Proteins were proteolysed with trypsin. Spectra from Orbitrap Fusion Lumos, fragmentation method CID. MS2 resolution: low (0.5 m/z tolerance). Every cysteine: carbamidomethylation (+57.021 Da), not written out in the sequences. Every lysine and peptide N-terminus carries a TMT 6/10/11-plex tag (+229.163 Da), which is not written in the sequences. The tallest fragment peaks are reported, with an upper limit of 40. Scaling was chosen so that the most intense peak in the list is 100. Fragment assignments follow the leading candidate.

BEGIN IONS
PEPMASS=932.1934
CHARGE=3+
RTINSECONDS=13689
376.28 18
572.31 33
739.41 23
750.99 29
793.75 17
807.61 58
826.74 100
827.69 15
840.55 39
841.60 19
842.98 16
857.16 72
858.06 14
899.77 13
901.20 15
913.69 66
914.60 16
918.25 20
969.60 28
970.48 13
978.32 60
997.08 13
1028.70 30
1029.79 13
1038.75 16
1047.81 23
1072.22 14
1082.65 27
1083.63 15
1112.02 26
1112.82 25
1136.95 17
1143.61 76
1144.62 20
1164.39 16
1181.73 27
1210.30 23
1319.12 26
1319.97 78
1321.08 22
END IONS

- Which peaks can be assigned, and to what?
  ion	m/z
y1	376.28
b3	572.31
y4	739.41
b9^2	750.99
b10^2	807.61
y10^2	826.74
y5	840.55
y5+i	841.60
b11^2	857.16
b12^2	913.69
y6	969.60
y6+i	970.48
b13^2	978.32
b14^2 or b7	1028.70
y14-H2O^2	1038.75
y14^2	1047.81
b15^2	1072.22
y7	1082.65
y7+i	1083.63
y15^2	1112.02
b8	1143.61
b8+i	1144.62
y8	1181.73
b17^2	1210.30

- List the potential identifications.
  NLDEEVVDKIVLETSFEK
Probability: 99%
Competing matches: none in contention

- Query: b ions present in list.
  b3, b8, b9, b10, b11, b12, b13, b15 and b17.

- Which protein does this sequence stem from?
  Sulfotransferase 1C2A (Sult1c2a, Q9WUW9), residues 215 to 232; it is shared, with other genes numbering 4.

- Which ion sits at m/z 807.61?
  The annotation at m/z 807.61 is b10^2, which stands for the first 10 residues (NLDEEVVDKI), charge 2+.

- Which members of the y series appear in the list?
  y1, y4, y5, y6, y7, y8, y10, y14 and y15.